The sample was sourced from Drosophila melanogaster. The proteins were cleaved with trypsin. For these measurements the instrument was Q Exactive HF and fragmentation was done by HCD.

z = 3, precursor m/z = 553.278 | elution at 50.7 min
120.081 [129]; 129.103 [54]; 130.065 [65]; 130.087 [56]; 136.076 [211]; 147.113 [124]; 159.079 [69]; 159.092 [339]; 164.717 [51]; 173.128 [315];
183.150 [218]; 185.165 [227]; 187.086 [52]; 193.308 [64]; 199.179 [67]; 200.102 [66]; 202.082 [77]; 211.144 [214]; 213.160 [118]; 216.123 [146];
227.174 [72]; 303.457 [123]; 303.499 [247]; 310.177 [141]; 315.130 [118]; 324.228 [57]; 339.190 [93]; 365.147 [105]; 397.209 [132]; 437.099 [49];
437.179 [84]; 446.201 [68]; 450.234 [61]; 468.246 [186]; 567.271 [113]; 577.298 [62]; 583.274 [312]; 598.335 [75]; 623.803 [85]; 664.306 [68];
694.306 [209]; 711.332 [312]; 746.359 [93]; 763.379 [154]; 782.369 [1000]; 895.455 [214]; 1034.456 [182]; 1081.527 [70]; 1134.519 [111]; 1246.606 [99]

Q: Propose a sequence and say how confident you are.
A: VLNSYWIAQDASYK
Match confidence: confident

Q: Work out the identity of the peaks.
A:
129.103	y1-H2O
130.087	y1-NH3
136.076	Imm-Y
147.113	y1
159.092	Imm-W
185.165	a2
200.102	int(AQ)
202.082	int(NS)
213.160	b2
310.177	y2
315.130	int(AQD)
365.147	int(NSY)
397.209	y3
450.234	y4-H2O
468.246	y4
577.298	b5
583.274	y5
694.306	y6-NH3
711.332	y6
746.359	b6-NH3
763.379	b6
782.369	y7
895.455	y8
1081.527	y9

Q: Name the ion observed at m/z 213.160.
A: Peak m/z 213.160 -> b2: the first 2 residues (VL), charge 1+.

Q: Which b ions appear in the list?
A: b2, b5 and b6.

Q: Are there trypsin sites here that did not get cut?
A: No missed sites.

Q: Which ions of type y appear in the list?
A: y1, y2, y3, y4, y5, y6, y7, y8 and y9.